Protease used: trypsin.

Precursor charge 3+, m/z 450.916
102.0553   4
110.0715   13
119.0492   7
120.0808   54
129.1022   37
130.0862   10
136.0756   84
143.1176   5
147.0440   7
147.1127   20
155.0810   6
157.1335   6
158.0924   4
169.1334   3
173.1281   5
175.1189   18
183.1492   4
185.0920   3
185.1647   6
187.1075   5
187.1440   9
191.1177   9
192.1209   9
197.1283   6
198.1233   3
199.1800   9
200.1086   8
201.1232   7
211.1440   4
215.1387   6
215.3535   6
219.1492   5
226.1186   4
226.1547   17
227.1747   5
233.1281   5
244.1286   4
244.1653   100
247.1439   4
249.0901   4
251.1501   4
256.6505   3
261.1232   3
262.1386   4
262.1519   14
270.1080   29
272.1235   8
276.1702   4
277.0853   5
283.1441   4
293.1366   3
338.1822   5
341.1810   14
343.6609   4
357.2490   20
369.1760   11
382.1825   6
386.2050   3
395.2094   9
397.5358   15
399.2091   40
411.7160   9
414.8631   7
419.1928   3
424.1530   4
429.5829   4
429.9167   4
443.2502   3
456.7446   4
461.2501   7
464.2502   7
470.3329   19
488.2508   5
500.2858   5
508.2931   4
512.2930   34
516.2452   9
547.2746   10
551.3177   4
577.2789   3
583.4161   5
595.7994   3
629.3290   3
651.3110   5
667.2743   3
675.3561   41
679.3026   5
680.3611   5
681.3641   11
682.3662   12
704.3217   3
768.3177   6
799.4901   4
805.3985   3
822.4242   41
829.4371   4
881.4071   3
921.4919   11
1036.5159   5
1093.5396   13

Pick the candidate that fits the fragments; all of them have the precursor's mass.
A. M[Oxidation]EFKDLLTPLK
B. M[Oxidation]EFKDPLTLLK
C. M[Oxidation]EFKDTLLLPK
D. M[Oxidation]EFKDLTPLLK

Answer: C
Count the b and y ions that match: 6 for A, 6 for B, 11 for C and 8 for D.

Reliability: 99%
Peak identities: imm. E at 102.0553; imm. F at 120.0808; y1-H2O at 129.1022; y1-NH3 at 130.0862; y1 at 147.1127; y2-H2O at 226.1547; y2 at 244.1653; a2 at 249.0901; b2 at 277.0853; y3 at 357.2490; b3 at 424.1530; precursor-CH4SO+++ at 429.5829; precursor-CH4SO+++ 13C at 429.9167; internal DTLL at 443.2502; y4 at 470.3329; b4-CH4SO at 488.2508; y5 at 583.4161; b5 at 667.2743; b6-CH4SO at 704.3217; b6 at 768.3177; y7 at 799.4901; b7 at 881.4071